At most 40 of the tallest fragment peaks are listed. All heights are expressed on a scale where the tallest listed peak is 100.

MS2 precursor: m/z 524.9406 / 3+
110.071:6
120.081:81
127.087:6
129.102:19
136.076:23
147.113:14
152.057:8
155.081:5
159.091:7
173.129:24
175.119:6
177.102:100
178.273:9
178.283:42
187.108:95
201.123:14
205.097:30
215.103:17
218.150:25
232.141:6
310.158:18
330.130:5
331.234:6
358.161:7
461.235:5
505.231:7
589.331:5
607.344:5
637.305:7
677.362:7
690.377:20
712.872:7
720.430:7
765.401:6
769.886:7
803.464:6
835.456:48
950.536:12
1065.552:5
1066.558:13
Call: GFGFVDFITKQDAK - very strong, 99%
PTMs: none
Formula: C74H109N17O21
Share of listed intensity explained: 61%
Bonds covered: 9 of 13
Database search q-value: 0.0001
From protein: Probable RNA-binding protein 19 (Rbm19, Q8R3C6)
Species: Mus musculus
Order not shown by the fragments: G1-F2, G3-V5, Q11-D12
Fragment assignments:
147.11 y1
218.15 y2
461.24 y4
589.33 y5
690.38 y6
803.46 y7
950.54 y8
1065.55 y9
205.10 b2
129.10 y1-H2O
201.12 y2-NH3
177.10 a2
187.11 internal VD-CO
215.10 internal VD
120.08 Imm-F

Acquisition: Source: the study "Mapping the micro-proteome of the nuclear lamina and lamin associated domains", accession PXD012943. Species sampled: Mus musculus. Proteins were subjected to digestion with trypsin. Which instrument and fragmentation? LTQ Orbitrap and HCD.